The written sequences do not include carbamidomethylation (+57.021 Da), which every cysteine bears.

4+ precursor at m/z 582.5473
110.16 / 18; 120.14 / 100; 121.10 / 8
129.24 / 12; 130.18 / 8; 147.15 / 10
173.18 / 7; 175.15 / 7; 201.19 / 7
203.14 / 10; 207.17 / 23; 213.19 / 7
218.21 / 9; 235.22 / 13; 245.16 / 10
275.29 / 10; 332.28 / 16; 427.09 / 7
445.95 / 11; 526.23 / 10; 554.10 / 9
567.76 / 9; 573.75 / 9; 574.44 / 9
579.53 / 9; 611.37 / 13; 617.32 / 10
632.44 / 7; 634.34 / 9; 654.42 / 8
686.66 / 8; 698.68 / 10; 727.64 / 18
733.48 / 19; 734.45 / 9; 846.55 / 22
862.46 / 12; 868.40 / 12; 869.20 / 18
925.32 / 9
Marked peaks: 110.16 = imm(H), 120.14 = imm(F), 129.24 = y1-H2O, 147.15 = y1, 201.19 = y2-NH3, 207.17 = a2, 218.21 = y2, 235.22 = b2, 632.44 = y6, 686.66 = y13(2+), 698.68 = y20(3+), 733.48 = y7, 734.45 = y7 iso1, 846.55 = y8, 868.40 = y17(2+), 925.32 = y18(2+)
Assignment: FSDEIGGHLMSGHIITTAEIAK
Match confidence: probable
Mods: none | Mass error: -1.1 ppm | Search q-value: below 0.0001 | Neutral mass: 2326.160 Da | Residues whose order the peaks leave open: F1-S2, D3-E4, G6-L9, M10-I14, T17-I20

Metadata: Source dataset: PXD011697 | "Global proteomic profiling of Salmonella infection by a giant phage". This one is from Salmonella phage SPN3US. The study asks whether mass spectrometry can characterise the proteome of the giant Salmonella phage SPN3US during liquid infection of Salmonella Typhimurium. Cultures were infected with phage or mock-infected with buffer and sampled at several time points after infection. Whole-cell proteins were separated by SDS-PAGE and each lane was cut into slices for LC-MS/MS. Experimental condition: material: cells; medium: M9CA medium with glucose. Enzyme used for proteolysis: trypsin. MS/MS acquired on Orbitrap Fusion Lumos. MS2 resolution: low (0.5 m/z tolerance).